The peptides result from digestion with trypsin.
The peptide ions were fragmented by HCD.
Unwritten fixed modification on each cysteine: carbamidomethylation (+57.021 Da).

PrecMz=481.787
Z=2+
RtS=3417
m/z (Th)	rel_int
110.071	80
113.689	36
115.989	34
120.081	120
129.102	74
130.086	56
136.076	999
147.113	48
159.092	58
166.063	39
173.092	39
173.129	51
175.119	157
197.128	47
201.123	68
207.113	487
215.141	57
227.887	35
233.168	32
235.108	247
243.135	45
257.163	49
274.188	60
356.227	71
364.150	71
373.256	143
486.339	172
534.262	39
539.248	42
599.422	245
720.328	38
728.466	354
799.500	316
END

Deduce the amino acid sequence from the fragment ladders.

Converting the precursor at m/z 481.787 (2+) to neutral mass gives 961.559 Da.

y ladder as read from the C-terminus, with water plus a proton (19.018) as the base:
y1 175.119: +156.101 = R
y2 274.188: +99.069 = V
y3 373.256: +99.068 = V
y4 486.339: +113.083 = L/I
y5 599.422: +113.083 = L/I
y6 728.466: +129.044 = E
y7 799.500: +71.034 = A
Intact peptide (MH+) less the final y ion: 163.07 = Y

b-ion ladder, read starting at the N-terminus, from a single proton (1.007):
b2 235.108: +234.101 = a gap that could be A + Y, or F + S, or H + P
b3 364.150: +129.042 = E

The matched peptide reads YAELIVVR and has a calculated mass of 961.560 Da. The ladders do not distinguish L from I.

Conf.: almost certain, 99%
Peak labels: 136.076 Imm-Y | 175.119 y1 | 207.113 a2 | 215.141 internal EL-CO | 235.108 b2 | 243.135 internal EL | 257.163 y2-NH3 | 274.188 y2 | 356.227 y3-NH3 | 364.150 b3 | 373.256 y3 | 486.339 y4 | 599.422 y5 | 728.466 y6 | 799.500 y7